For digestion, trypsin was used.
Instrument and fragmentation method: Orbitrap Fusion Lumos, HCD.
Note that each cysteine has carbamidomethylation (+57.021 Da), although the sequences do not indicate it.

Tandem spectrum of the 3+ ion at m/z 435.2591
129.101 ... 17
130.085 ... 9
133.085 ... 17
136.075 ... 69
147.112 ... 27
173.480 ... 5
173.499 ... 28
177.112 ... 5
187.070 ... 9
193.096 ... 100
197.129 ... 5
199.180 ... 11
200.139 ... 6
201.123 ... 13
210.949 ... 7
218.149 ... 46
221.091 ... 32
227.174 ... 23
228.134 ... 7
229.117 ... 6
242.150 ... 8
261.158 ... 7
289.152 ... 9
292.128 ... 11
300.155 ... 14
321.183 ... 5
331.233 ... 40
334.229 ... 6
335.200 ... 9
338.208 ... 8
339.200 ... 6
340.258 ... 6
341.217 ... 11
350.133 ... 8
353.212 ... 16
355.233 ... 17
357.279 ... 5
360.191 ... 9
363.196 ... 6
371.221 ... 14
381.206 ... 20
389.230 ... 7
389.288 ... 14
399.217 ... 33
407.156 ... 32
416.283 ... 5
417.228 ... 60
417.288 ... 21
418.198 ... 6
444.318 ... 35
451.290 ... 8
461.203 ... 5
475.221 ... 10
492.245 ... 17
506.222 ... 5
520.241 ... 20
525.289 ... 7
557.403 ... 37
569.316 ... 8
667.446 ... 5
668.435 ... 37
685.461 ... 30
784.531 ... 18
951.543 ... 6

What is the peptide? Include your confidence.
GYADIVQLLLAK (very high)

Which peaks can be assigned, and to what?
147.112 y(1); 218.149 y(2); 331.233 y(3); 444.318 y(4); 557.403 y(5); 685.461 y(6); 784.531 y(7); 221.091 b(2); 292.128 b(3); 407.156 b(4); 520.241 b(5); 129.101 y(1)-H2O; 130.085 y(1)-NH3; 200.139 y(2)-H2O; 201.123 y(2)-NH3; 668.435 y(6)-NH3; 193.096 a(2); 492.245 a(5); 187.070 int. AD; 199.180 int. LL-CO; 227.174 int. LL; 228.134 int. VQ; 229.117 int. DI; 242.150 int. QL; 300.155 int. ADI; 340.258 int. LLL; 341.217 int. IVQ; 350.133 int. YAD; 355.233 int. QLL; 136.075 Y immonium

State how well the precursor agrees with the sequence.
A theoretical m/z of 435.2589 puts the error at +0.6 ppm.

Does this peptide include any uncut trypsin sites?
None were missed.